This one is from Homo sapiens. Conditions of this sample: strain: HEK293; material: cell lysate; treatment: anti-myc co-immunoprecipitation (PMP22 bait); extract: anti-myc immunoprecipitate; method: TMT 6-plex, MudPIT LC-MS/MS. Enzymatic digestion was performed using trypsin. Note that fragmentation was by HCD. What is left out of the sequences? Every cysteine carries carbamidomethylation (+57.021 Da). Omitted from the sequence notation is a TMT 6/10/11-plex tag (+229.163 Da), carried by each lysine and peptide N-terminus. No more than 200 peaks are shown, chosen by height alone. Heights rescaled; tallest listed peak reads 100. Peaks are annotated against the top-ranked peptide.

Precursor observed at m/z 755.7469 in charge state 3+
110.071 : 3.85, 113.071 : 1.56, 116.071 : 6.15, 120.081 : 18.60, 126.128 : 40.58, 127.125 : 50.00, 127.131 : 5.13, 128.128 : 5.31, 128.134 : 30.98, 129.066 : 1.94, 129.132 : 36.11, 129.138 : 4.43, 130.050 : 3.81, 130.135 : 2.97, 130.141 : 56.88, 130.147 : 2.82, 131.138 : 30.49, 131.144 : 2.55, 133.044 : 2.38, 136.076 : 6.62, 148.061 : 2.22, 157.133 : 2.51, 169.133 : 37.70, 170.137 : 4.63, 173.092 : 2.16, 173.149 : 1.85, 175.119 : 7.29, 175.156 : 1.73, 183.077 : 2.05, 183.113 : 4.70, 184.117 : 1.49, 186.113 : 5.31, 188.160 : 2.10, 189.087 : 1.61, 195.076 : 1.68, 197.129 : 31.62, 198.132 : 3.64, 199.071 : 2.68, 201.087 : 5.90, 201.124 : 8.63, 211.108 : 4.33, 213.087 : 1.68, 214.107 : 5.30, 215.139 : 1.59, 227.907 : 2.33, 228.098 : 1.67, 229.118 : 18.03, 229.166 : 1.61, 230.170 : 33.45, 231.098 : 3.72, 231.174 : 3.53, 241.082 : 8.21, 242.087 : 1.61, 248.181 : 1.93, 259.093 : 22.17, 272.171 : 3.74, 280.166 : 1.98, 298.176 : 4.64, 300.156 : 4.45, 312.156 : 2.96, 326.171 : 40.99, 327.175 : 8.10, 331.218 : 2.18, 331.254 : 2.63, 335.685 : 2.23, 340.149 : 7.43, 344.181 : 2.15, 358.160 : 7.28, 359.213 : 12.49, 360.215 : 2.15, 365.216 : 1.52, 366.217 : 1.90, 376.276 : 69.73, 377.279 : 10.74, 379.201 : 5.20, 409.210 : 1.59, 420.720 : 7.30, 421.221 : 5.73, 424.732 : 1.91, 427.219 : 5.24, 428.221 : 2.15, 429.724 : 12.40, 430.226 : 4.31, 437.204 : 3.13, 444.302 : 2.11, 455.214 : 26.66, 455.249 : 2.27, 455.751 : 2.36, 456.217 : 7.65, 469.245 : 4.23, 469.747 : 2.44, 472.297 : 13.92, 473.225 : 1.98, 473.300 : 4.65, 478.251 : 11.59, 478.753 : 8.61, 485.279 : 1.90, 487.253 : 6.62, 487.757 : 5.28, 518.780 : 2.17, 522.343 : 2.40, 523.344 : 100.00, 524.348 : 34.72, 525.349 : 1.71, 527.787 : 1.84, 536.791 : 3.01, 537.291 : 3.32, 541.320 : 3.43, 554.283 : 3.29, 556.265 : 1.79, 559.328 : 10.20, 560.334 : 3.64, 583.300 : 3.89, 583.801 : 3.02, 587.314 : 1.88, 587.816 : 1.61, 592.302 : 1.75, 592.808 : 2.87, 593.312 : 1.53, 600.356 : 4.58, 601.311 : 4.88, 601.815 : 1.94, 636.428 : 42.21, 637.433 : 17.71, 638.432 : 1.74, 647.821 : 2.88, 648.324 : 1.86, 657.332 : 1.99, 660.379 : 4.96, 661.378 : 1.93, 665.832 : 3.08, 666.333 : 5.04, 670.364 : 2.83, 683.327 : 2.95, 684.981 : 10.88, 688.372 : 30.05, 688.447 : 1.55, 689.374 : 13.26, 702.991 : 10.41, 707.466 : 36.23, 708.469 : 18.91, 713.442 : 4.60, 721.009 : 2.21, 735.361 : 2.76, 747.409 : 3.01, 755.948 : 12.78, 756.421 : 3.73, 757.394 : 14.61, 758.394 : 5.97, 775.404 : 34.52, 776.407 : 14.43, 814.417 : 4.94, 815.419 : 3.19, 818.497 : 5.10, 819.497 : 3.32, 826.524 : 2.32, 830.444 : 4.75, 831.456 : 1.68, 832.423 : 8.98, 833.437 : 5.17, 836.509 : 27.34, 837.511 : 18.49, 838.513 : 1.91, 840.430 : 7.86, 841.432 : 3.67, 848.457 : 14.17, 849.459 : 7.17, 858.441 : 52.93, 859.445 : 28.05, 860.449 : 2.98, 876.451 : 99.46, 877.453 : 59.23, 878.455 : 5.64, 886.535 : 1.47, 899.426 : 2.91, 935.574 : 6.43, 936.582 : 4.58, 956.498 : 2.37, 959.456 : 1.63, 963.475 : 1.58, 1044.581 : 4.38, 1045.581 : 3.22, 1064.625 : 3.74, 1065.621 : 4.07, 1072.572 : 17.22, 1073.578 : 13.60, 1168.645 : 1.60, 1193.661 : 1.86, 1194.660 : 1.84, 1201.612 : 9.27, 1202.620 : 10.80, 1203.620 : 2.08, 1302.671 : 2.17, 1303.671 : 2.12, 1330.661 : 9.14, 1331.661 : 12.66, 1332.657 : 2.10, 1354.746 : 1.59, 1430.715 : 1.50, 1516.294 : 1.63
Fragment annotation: 523.344 (y2), 876.451 (b6), 376.276 (y1), 877.453 (b6 iso1), 130.141 (reporter), 858.441 (b6-H2O), 127.125 (reporter), 636.428 (y3), 326.171 (PVE internal), 126.128 (reporter), 169.133 (PV-CO internal), 707.466 (y4), 129.132 (reporter), 524.348 (y2 iso1), 775.404 (b5), 230.170 (cleaved tag), 197.129 (PV internal), 128.134 (reporter), 131.138 (reporter), 688.372 (b4), 859.445 (b6-H2O iso1), 836.509 (y5), 455.214 (PVEE internal), 259.093 (EE internal), 708.469 (y4 iso1), 120.081 (Imm-F), 837.511 (y5 iso1), 229.118 (VE internal), 637.433 (y3 iso1), 1072.572 (b8), 757.394 (b5-H2O), 776.407 (b5 iso1), 848.457 (a6), 472.297 (b2), 1073.578 (b8 iso1), 689.374 (b4 iso1), 1331.661 (b10 iso1), 359.213 (b1), 1202.620 (b9 iso1), 377.279 (y1 iso1), 559.328 (b3), 1201.612 (b9), 1330.661 (b10), 201.124 (IS internal), 241.082 (EE-H2O internal), 327.175 (PVE internal iso1), 456.217 (PVEE internal iso1), 340.149 (VEE-H2O internal), 358.160 (VEE internal), 849.459 (a6 iso1), 935.574 (y6), 758.394 (b5-H2O iso1), 201.087 (EA internal), 878.455 (b6 iso2), 128.128 (reporter), 427.219 (TPVE internal), 127.131 (reporter), 818.497 (y5-H2O), 660.379 (a4), 183.113 (IS-H2O internal), 473.300 (b2 iso1), 298.176 (TPV internal), 170.137 (PV-CO internal iso1), 936.582 (y6 iso1), 300.156 (VEA internal), 129.138 (reporter), 1044.581 (a8), 211.108 (VE-H2O internal), 1065.621 (y7 iso1), 1064.625 (y7), 231.098 (EE-CO internal), 560.334 (b3 iso1), 198.132 (PV internal iso1), 231.174 (cleaved tag iso1), 541.320 (b3-H2O), 819.497 (y5-H2O iso1), 554.283 (PVEEV internal), 1045.581 (a8 iso1), 747.409 (a5), 860.449 (b6-H2O iso2), 130.135 (reporter), 683.327 (PVEEVE internal), 670.364 (b4-H2O), 130.147 (reporter), 131.144 (reporter), 331.218 (a1), 1302.671 (a10), 173.092 (EA-CO internal), 428.221 (TPVE internal iso1), 360.215 (b1 iso1), 1303.671 (a10 iso1), 444.302 (a2), 1332.657 (b10 iso2), 1203.620 (b9 iso2), 183.077 (EA-H2O internal), 280.166 (TPV-H2O internal), 661.378 (a4 iso1), 838.513 (y5 iso2), 1193.661 (y8), 1194.660 (y8 iso1), 638.432 (y3 iso2), 525.349 (y2 iso2), 189.087 (ST internal), 242.087 (EE-H2O internal iso1), 184.117 (IS-H2O internal iso1)
Top candidate: EISESTPVEEVEALFK, secure
PTMs: only the fixed ones
Calculated monoisotopic mass: 2264.2193 Da
Mass error: -0.2 ppm
Organism: Homo sapiens
Measured neutral mass: 2264.219 Da